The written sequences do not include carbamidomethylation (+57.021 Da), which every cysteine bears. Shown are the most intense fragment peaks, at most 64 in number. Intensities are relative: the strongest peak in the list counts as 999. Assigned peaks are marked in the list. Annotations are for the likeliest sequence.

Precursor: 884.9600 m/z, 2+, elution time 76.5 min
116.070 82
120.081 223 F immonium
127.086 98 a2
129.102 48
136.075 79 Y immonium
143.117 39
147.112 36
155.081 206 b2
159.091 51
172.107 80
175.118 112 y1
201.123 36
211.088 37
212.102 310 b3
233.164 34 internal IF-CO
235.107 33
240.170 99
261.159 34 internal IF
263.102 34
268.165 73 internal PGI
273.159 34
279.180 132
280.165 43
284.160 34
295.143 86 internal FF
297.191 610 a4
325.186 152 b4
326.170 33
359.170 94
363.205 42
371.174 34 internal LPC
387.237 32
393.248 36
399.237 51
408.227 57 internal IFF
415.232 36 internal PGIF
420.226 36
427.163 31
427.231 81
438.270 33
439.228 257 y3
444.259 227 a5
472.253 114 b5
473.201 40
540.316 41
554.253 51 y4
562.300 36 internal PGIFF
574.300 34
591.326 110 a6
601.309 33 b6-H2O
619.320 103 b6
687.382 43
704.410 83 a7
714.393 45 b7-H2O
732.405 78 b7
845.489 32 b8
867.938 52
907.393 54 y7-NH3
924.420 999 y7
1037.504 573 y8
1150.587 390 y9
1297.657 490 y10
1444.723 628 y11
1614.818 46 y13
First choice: GPGIFFILPCIDTYR
Probability correct: 65%
Other contenders: GPGLFFILPCIDTYR (confidence 35%)

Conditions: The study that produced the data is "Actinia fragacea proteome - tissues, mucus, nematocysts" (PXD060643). Organism of origin: Actinia fragacea. Sample details: material: nematocysts; extract: SDT buffer protein extract, trypsin digest. The protease here was trypsin. Acquisition instrument: Q Exactive HF.